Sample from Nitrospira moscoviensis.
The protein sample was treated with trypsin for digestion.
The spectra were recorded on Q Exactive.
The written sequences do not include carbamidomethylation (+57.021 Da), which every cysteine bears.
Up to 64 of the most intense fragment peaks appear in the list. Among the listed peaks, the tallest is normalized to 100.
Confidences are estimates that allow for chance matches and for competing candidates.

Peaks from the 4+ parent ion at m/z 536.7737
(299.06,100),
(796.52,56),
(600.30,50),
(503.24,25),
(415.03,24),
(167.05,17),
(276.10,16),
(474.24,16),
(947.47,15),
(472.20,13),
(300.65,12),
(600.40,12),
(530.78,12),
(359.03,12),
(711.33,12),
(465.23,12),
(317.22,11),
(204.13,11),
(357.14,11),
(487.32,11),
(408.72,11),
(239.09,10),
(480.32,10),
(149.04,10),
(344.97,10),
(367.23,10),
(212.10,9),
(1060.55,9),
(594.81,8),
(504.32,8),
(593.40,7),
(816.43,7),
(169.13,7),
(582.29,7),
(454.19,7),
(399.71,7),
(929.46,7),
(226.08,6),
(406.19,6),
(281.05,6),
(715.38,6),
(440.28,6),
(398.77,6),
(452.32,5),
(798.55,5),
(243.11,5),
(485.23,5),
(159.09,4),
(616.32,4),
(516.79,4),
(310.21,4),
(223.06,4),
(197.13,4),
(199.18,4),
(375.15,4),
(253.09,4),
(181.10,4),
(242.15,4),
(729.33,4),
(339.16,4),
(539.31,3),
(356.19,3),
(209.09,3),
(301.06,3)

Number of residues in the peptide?
It has 19 residues.

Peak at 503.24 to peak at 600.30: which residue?
That is a gap of 97.06, so it matches proline (P) (residue mass 97.05).

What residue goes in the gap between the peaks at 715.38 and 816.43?
With a residue mass of 101.05, threonine (T) matches the gap of 101.05.

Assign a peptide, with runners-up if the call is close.
LLHDHVTMLQNIEPPGSDK
How sure: firm
Could also be: none

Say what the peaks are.
199.18	a2
300.65	y6++
339.16	int(PPGS)
356.19	int(LQN)
357.14	int(PGSD)
399.71	b7-H2O++
406.19	y4
408.72	b7++
454.19	int(PPGSD)
465.23	b8-H2O++
474.24	b8++
485.23	y5-H2O
503.24	y5
530.78	b9++
582.29	y6-H2O
594.81	b10++
600.30	y6
616.32	b5
711.33	y7-H2O
715.38	b6
729.33	y7
816.43	b7
929.46	b8-H2O
947.47	b8
1060.55	b9
Probably co-isolated: AGM[+15.9949]PVLGILGK [z=2] - y2 204.13, b3 276.10, y3 317.22, y5 487.32, y6 600.40, y8 796.52